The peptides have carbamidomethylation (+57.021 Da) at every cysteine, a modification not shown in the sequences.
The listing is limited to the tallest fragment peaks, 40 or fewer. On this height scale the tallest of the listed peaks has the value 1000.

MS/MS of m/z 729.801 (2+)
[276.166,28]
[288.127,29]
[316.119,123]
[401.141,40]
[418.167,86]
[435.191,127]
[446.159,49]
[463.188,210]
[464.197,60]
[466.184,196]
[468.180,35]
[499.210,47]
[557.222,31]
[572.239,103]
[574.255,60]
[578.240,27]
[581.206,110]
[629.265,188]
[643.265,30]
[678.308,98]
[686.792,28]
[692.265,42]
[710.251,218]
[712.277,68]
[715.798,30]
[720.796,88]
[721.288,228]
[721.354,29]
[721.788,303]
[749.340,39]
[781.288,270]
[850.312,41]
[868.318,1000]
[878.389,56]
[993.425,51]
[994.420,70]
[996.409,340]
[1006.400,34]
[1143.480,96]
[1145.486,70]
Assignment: SNNFKSAEDCMR, probability 0.99
Mods: only the fixed ones; Chemical formula: C57H91N19O22S2; Calculated mass: 1457.6027 Da; Backbone bonds with an ion: 8 of 11; Order not fixed by the main ion series: S1-N2, C10-R12
Annotation: 276.166 -> internal-FK, 288.127 -> a3, 316.119 -> b3, 435.191 -> a4, 446.159 -> b4-NH3, 463.188 -> b4, 466.184 -> y3, 572.239 -> y9++, 574.255 -> b5-NH3, 581.206 -> y4, 629.265 -> y10++, 678.308 -> b6, 710.251 -> y5, 720.796 -> parent-H2O++, 721.288 -> parent-NH3++, 721.354 -> a7, 721.788 -> parent-NH3++ isotope, 749.340 -> b7, 781.288 -> y6, 850.312 -> y7-H2O, 868.318 -> y7, 878.389 -> b8, 993.425 -> b9, 996.409 -> y8, 1143.480 -> y9

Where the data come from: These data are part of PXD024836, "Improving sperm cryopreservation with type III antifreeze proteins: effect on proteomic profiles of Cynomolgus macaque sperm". Conditions of this sample: organism: Macaca fascicularis; material: sperm. Proteins were cut into peptides with trypsin. The measurements were made on timsTOF Pro.